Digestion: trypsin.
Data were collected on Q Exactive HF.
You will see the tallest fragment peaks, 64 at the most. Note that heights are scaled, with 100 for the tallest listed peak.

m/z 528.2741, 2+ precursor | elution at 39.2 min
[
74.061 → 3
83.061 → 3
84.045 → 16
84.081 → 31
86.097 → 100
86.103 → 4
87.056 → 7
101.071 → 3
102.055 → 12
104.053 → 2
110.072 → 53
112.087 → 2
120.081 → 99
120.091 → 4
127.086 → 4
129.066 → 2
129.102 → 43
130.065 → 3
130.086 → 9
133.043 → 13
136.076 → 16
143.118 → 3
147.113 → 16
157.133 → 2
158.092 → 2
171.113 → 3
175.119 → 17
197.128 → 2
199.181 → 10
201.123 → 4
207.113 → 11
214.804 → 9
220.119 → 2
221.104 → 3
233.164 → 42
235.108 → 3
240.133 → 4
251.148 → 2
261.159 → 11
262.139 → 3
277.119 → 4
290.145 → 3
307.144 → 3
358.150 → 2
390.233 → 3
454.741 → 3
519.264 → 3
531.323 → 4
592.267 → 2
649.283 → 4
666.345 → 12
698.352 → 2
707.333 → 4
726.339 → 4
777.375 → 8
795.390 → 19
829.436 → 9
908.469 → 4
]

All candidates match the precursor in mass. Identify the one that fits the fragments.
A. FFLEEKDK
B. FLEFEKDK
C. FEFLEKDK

Answer: B
Matched b and y ions per candidate: 5 for A, 8 for B and 6 for C.

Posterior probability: 99%
Ion assignments:
m/z 86.097: imm. L/I
m/z 120.081: imm. F
m/z 129.102: y1-H2O
m/z 233.164: a2
m/z 84.081: imm. K-NH3
m/z 795.390: y6
m/z 147.113: y1
m/z 84.045: imm. E-H2O
m/z 102.055: imm. E
m/z 666.345: y5
m/z 261.159: b2
m/z 130.086: y1-NH3
m/z 777.375: b6-NH3
m/z 908.469: y7
m/z 277.119: internal EF
m/z 519.264: precursor-H2O 2+
m/z 262.139: y2
m/z 454.741: y7 2+
m/z 390.233: y3